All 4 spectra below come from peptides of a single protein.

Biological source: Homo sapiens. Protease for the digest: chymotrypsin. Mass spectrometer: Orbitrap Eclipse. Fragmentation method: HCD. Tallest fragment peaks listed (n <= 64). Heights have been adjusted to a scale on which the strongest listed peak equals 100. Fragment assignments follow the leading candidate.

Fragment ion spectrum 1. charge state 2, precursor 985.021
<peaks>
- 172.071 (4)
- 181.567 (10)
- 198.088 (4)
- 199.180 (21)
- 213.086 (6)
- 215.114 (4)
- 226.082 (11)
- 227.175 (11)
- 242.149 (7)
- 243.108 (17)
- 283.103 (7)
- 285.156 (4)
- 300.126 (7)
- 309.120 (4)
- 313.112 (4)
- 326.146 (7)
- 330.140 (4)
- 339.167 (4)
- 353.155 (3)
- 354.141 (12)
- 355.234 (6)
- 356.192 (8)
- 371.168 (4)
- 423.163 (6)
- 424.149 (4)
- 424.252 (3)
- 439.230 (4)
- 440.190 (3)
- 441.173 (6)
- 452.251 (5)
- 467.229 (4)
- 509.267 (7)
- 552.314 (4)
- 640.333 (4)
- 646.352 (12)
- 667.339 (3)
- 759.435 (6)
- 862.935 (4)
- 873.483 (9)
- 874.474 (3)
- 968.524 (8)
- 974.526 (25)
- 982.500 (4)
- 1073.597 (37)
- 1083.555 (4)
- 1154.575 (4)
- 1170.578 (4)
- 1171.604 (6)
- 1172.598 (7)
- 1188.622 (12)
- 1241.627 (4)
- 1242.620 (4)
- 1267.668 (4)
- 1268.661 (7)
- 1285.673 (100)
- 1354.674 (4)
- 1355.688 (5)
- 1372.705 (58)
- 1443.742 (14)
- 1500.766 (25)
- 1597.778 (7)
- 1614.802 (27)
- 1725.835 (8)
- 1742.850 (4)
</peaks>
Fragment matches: 646.352 y6; 759.435 y7; 873.483 y8; 974.526 y9; 1073.597 y10; 1188.622 y11; 1285.673 y12; 1372.705 y13; 1443.742 y14; 1500.766 y15; 1614.802 y16; 1742.850 y17; 227.175 b2; 355.234 b3; 1171.604 y11-NH3; 1267.668 y12-H2O; 1355.688 y13-NH3; 1597.778 y16-NH3; 1725.835 y17-NH3; 862.935 y17-H2O²⁺; 452.251 b4-NH3; 509.267 b5-NH3; 667.339 b7-NH3; 199.180 a2; 172.071 int NG; 213.086 int PD; 215.114 int QN-CO; 242.149 int LQ; 243.108 int QN; 330.140 int NGAS; 356.192 int LQN; 371.168 int QNGA; 640.333 int PDVTNI; 1172.598 y11-NH3 13C
Putative peptide: LLQNGASPDVTNIRGETAL - firm

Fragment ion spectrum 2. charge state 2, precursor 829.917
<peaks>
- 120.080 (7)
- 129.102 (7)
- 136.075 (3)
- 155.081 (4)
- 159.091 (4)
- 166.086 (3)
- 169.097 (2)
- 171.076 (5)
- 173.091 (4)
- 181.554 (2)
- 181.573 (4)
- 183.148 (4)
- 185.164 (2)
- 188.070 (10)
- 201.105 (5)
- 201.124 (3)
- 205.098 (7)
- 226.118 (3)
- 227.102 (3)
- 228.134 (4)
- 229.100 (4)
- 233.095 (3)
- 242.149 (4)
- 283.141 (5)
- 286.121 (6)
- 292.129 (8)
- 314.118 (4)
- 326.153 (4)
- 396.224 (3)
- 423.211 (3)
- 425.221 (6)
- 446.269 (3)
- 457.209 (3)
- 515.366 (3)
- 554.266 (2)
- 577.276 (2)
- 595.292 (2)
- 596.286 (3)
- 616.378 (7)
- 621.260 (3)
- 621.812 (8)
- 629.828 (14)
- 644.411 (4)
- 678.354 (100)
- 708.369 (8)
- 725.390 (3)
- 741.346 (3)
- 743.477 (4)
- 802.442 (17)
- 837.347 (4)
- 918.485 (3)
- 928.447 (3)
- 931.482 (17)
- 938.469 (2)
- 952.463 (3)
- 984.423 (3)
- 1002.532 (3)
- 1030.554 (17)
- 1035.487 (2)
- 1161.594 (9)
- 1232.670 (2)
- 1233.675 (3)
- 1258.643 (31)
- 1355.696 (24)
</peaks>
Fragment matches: 446.269 y4; 616.378 y6; 802.442 y8; 931.482 y9; 1030.554 y10; 1161.594 y11; 1258.643 y12; 629.828 y12²⁺; 1355.696 y13; 678.354 y13²⁺; 173.091 b2; 155.081 b2-H2O; 286.121 b3-H2O; 201.105 int MP-CO; 229.100 int MP; 233.095 int TM; 242.149 int GLA; 326.153 int MPP; 425.221 int PPMV; 457.209 int PMVE; 554.266 int PPMVE
Putative peptide: ATMPPMVEGEGLASRL - firm

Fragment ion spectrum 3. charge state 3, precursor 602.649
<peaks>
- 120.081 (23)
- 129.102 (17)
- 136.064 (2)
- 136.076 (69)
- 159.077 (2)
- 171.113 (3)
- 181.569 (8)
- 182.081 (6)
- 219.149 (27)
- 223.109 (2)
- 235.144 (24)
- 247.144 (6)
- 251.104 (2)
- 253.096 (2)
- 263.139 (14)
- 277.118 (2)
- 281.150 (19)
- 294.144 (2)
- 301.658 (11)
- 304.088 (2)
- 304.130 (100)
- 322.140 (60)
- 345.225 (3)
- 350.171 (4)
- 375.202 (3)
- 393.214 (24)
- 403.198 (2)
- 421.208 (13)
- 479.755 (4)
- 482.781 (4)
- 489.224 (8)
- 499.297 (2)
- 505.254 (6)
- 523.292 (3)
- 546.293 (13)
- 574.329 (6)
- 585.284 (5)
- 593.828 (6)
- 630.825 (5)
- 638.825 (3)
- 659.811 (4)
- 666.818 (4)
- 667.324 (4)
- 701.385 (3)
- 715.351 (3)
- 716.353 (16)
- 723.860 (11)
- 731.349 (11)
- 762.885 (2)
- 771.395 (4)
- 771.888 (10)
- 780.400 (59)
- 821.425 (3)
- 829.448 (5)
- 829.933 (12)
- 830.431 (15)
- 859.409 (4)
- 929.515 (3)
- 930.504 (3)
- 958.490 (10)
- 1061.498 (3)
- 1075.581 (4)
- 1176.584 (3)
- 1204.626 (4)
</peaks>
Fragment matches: 345.225 y3; 505.254 y4; 301.658 y5²⁺; 731.349 y6; 859.409 y7; 1061.498 y9; 666.818 y11²⁺; 716.353 y12²⁺; 780.400 y13²⁺; 829.933 y14²⁺; 247.144 b2; 1075.581 b9; 1204.626 b10; 585.284 y5-NH3; 771.395 y13-H2O²⁺; 771.888 y13-NH3²⁺; 821.425 y14-NH3²⁺; 829.448 b7-NH3; 929.515 b8-H2O; 930.504 b8-NH3; 219.149 a2; 499.297 int KVRD; 120.081 imm F; 667.324 y11²⁺ 13C; 830.431 y14²⁺ 13C
Putative peptide: FVKVRDTTQEPC[Carbamidomethyl]GRL - firm

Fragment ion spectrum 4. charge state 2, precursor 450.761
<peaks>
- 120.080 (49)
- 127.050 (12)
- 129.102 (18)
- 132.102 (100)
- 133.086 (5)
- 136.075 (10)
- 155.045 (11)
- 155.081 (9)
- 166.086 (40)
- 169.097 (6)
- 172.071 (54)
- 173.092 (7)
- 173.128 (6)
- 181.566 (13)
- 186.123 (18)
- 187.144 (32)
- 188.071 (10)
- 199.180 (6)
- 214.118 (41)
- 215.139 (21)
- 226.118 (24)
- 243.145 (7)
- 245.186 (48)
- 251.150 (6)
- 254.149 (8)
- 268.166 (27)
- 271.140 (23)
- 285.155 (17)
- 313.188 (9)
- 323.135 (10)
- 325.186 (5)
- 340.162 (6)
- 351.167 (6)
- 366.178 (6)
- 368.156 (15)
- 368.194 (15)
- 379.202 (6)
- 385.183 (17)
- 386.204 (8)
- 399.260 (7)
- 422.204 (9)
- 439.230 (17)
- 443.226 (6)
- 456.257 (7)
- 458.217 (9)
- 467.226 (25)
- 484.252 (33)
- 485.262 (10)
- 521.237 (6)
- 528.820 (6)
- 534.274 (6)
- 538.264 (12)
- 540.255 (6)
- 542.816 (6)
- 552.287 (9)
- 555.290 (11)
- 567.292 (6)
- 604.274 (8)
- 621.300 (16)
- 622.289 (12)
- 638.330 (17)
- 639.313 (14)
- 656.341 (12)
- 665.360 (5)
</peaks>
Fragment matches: 132.102 y1; 245.186 y2; 172.071 b2; 271.140 b3; 385.183 b4; 484.252 b5; 555.290 b6; 656.341 b7; 399.260 y4-H2O; 155.045 b2-NH3; 368.156 b4-NH3; 467.226 b5-NH3; 538.264 b6-NH3; 638.330 b7-H2O; 639.313 b7-NH3; 243.145 a3; 456.257 a5; 155.081 int AT-H2O; 173.092 int AT; 186.123 int NV-CO; 187.144 int TL-CO; 214.118 int NV; 215.139 int TL; 285.155 int NVA; 313.188 int VNV; 386.204 int NVAT
Putative peptide: GNVNVATLL - firm

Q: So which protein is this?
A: Ankyrin-2 (ANK2, Q01484).